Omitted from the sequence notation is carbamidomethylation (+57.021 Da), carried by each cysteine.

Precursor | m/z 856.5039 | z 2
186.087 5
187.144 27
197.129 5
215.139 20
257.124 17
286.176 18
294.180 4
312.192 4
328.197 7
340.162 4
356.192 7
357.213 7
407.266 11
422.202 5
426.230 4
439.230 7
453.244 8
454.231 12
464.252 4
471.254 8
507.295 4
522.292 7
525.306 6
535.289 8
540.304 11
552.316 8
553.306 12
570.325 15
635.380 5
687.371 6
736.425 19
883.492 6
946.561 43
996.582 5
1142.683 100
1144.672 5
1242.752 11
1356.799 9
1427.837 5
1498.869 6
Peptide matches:
1. TIAANVPVPITLDFLK, probability 99%
Mods: none
Chemical formula: C81H134N18O22
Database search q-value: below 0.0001
Protein: Amine oxidase domain-containing protein (SMACR_03182, A0A8S9A187)
Location: 492-507
Organism: Sordaria macrospora
Measured neutral mass: 1710.993 Da
Residues whose order the peaks leave open: T1-I2, P7-V8, P9-I10, F14-K16
Fragment ions:
- 186.09: internal AN
- 187.14: a2
- 197.13: b2-H2O
- 215.14: b2
- 257.12: internal AAN
- 286.18: b3
- 294.18: internal PVP
- 312.19: internal PIT
- 356.19: internal AANV
- 357.21: b4
- 407.27: y3
- 453.24: b5-H2O
- 454.23: b5-NH3
- 471.25: b5
- 522.29: y4
- 540.30: internal PITLD
- 552.32: b6-H2O
- 570.33: b6
- 635.38: y5
- 687.37: internal PITLDF
- 736.43: y6
- 946.56: y8
- 1142.68: y10

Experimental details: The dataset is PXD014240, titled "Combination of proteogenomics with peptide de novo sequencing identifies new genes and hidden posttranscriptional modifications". Species of origin: Sordaria macrospora. Conditions of this sample: strain: R19027 (wild type); genotype: wild type; genome: PRJNA391581; material: mycelium; time: 7 days; medium: BMM liquid medium; method: trypsin digestion, pH 8. Proteolytic enzyme: trypsin.